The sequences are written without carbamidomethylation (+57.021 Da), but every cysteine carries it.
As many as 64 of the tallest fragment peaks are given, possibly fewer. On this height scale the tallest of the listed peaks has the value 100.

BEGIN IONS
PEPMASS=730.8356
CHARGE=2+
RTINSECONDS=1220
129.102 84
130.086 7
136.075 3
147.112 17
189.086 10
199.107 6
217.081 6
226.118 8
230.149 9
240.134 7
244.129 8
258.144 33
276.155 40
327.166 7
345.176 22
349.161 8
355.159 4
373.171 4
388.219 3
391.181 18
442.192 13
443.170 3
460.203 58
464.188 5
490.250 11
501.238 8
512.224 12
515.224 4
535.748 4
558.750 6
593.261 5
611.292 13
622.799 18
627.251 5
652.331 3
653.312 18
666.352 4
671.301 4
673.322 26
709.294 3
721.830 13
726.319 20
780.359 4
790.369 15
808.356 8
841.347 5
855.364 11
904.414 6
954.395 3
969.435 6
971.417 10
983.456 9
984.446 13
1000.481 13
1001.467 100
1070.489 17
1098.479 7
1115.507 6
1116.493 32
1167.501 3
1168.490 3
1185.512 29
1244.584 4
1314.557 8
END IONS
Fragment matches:
- y1+, 147.11
- y2+, 276.16
- y3+, 391.18
- y4+, 490.25
- y5+, 653.31
- y6+, 790.37
- y7+, 904.41
- y8+, 1001.47
- y8++, 501.24
- y9+, 1116.49
- y9++, 558.75
- y10+, 1244.58
- y10++, 622.80
- y11++, 673.32
- b2+, 217.08
- b3+, 345.18
- b4+, 460.20
- b6+, 671.30
- b7+, 808.36
- b8+, 971.42
- b9+, 1070.49
- b9++, 535.75
- b10+, 1185.51
- b10++, 593.26
- b11+, 1314.56
- y1-H2O+, 129.10
- y1-NH3+, 130.09
- y2-H2O+, 258.14
- y3-H2O+, 373.17
- y8-H2O+, 983.46
- y8-NH3+, 984.45
- y9-H2O+, 1098.48
- b3-H2O+, 327.17
- b4-H2O+, 442.19
- b8-NH3+, 954.40
- b10-H2O+, 1167.50
- b10-NH3+, 1168.49
- a2+, 189.09
- a7+, 780.36
- p-H2O++, 721.83
- int(TK), 230.15
- int(KD), 244.13
- int(PNH), 349.16
- int(DPNH), 464.19
- int(PNHY), 512.22
- int(HYVN(+0.98)), 515.22
- int(PNHYV), 611.29
- int(PNHYVN(+0.98)), 726.32
- Y immonium, 136.08
Assignment: DTKDPNHYVN(+0.98)EK
Est. probability: 0.99
Could also be: -
Mods: deamidation on N10
Calculated monoisotopic mass: 1459.6579 Da
Error: -0.9 ppm
Cleavages seen: 11 of 11
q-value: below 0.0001
Order not fixed by the main ion series: none

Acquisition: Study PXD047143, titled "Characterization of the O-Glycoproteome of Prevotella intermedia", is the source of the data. The sample is from Prevotella intermedia ATCC 25611 = DSM 20706. Experimental condition: strain: ATCC 25611. Digestion enzyme: trypsin. The spectra were recorded on Orbitrap Fusion Lumos.